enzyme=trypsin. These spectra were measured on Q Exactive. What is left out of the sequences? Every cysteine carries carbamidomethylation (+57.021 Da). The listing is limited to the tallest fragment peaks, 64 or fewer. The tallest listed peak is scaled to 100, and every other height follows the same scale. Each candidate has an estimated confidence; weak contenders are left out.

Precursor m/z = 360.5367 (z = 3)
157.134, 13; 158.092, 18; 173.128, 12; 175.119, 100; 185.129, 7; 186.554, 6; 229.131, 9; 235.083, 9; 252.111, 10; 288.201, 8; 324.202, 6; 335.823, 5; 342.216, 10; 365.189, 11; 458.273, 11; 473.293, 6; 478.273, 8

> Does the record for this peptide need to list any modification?
No.

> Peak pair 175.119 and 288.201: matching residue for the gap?
gap=113.082; residue=leucine or isoleucine (L/I); residue mass=113.084

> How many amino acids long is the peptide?
Its length is 9 residues.

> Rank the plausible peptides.
NHLLEANLR (99%)

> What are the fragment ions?
175.12 [y1]; 158.09 [y1-NH3]; 365.19 [b3]; 252.11 [b2]; 235.08 [b2-NH3]; 478.27 [b4]; 288.20 [y2]

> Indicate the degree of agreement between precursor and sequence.
A theoretical m/z of 360.5367 puts the error at -0.1 ppm.

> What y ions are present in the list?
y1 and y2.

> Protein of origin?
RNA polymerase sigma factor SigA (sigA, P9WGI1), residues 293 to 301.